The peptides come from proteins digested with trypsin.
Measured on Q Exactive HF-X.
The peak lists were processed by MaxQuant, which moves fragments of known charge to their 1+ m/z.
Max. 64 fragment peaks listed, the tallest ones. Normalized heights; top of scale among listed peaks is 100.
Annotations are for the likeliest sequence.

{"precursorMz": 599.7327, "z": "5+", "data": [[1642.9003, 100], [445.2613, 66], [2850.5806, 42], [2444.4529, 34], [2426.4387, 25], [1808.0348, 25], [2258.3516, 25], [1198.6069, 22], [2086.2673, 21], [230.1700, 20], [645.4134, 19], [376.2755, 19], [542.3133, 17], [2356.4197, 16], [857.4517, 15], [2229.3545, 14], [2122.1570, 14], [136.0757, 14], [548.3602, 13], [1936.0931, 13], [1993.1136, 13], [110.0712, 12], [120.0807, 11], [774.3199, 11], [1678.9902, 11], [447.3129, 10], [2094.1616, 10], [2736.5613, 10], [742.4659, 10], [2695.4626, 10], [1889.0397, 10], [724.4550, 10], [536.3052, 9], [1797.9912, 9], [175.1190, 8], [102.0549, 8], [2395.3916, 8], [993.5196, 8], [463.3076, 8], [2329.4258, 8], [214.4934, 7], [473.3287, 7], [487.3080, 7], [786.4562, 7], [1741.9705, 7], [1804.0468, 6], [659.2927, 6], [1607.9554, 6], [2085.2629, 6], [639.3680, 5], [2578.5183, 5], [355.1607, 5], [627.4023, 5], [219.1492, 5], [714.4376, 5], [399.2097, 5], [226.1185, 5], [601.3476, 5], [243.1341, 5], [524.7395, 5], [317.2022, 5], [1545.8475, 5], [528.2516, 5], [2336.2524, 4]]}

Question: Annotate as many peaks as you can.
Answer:
ion	m/z
y1	376.28
y2	463.31
y5	857.45
y9	1545.85
y10	1642.90
y11	1741.97
y12	1889.04
b1	317.20
b2	445.26
b3	542.31
b4	639.37
b7	993.52
int PQE	355.16
int PTTK[+229.1629]E	786.46
imm. E	102.05
imm. H	110.07
imm. F	120.08
tag ion	230.17

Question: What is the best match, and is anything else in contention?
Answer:
#1 [+229.1629]-SQPPPQEIFVPTTK[+229.1629]EPC[+57.0215]HSK[+229.1629] | 0.99

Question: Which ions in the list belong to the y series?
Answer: y1, y2, y5, y9, y10, y11 and y12.

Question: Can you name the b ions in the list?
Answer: b1, b2, b3, b4 and b7.

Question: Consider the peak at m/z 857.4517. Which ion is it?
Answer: The peak at m/z 857.4517 is the ion y5, which here means the last 5 residues (PCHSK), charge 1+.